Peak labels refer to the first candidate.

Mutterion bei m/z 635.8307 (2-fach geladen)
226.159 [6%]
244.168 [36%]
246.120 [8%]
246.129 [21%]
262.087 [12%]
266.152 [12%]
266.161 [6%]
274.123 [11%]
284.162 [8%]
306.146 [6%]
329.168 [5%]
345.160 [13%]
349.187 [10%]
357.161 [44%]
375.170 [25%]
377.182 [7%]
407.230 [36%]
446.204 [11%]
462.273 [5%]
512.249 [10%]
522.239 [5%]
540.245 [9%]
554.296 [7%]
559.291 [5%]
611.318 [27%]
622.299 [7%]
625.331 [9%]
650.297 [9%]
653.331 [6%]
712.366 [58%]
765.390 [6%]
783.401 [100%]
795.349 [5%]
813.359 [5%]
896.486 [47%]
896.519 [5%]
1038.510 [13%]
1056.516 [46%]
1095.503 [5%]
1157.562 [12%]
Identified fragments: 783.40 y7 | 712.37 y6 | 896.49 y8 | 1056.52 y9 | 357.16 b3-H2O | 407.23 y3 | 244.17 y2 | 611.32 y5 | 375.17 b3 | 246.13 internal C[Carbamidomethyl]L-CO | 345.16 internal C[Carbamidomethyl]LA | 1038.51 y9-H2O | 262.09 internal TC[Carbamidomethyl] | 1157.56 y10 | 274.12 internal C[Carbamidomethyl]L | 446.20 internal TC[Carbamidomethyl]LA | 377.18 internal ATGF | 554.30 y4 | 306.15 internal TGF | 765.39 y7-H2O | 559.29 b5
Interpretation: LTC[Carbamidomethyl]LATGFYPK (0.99)
Modified residues: carbamidomethylation on C3 | Chemical formula: C59H91N13O16S | Theoretical neutral mass: 1269.6427 Da | Matched intensity: 80% | Neutral mass: 1269.647 Da | Residues the ladder does not order: P10-K11

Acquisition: Conditions of this sample: extract: PBS wash with protease inhibitors. The peptides come from proteins digested with trypsin. MS/MS acquired on timsTOF Pro.